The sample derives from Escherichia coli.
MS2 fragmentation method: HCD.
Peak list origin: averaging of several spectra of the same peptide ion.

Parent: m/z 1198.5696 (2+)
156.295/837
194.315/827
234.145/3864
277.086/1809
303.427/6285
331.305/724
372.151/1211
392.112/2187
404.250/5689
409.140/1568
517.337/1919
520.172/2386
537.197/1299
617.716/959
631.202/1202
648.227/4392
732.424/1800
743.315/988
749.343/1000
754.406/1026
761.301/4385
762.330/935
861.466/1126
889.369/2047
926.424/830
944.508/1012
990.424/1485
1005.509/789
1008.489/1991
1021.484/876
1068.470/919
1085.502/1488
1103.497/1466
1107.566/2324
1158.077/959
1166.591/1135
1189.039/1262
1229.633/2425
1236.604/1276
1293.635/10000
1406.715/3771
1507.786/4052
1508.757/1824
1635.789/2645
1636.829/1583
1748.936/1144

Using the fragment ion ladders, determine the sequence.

A neutral mass of 2395.125 Da follows from the precursor at m/z 1198.5696 with charge 2+.

y series read C-terminus first; origin at water plus a proton (19.018):
y2 234.145: +215.127 = maybe K + S; order not shown
y4 404.250: +170.105 = maybe A + V, or G + L/I; order not shown
y5 517.337: +113.087 = L/I
y7 732.424: +215.087 = maybe N + T, or Q + S; order not shown
y8 861.466: +129.042 = E
y9 1008.489: +147.023 = M(+15.99)
y10 1107.566: +99.077 = V
y11 1236.604: +129.038 = E
y12 1293.635: +57.031 = G
y13 1406.715: +113.080 = L/I
Difference between MH+ and the last y ion: 989.42 = an unresolved gap

b ladder as read from the N-terminus, with a proton (1.007) as the base:
b2 277.086: +276.079 = maybe E + M(+15.99); order not shown
b3 392.112: +115.026 = D
b4 520.172: +128.060 = Q
b5 648.227: +128.055 = Q
b6 761.301: +113.074 = L/I
b7 889.369: +128.068 = Q
b8 990.424: +101.055 = T
b9 1103.497: +113.073 = L/I

So far the sequence reads <gap 276.079>DQQLQTLGEVM[+15.9949]E<gap 215.087>L<gap 170.105><gap 215.127>, with masses in place of the unread parts. I and L are not distinguished.

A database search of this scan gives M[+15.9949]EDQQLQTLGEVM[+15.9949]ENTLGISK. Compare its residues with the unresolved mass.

M[+15.9949]E weighs 276.078, for the gap of 276.079.
NT weighs 215.091, for the gap of 215.087.
GI weighs 170.106, for the gap of 170.105.
SK weighs 215.127, for the gap of 215.127.
The whole peptide comes to 2395.125 Da, against 2395.125 measured.

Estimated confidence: 99%
Fragment assignments:
1293.635  y12
404.250  y4
648.227  b5
761.301  b6
1507.786  y14
234.145  y2
1406.715  y13
1635.789  y15
1229.633  y12-CH4SO
520.172  b4
1107.566  y10
392.112  b3
889.369  b7
1008.489  y9
517.337  y5
277.086  b2
732.424  y7
1085.502  b9-H2O
990.424  b8
1103.497  b9
1236.604  y11
372.151  int. DQQ
631.202  b5-NH3
1748.936  y16
861.466  y8
754.406  y14²⁺
944.508  y9-CH4SO
743.315  b6-H2O
926.424  b8-CH4SO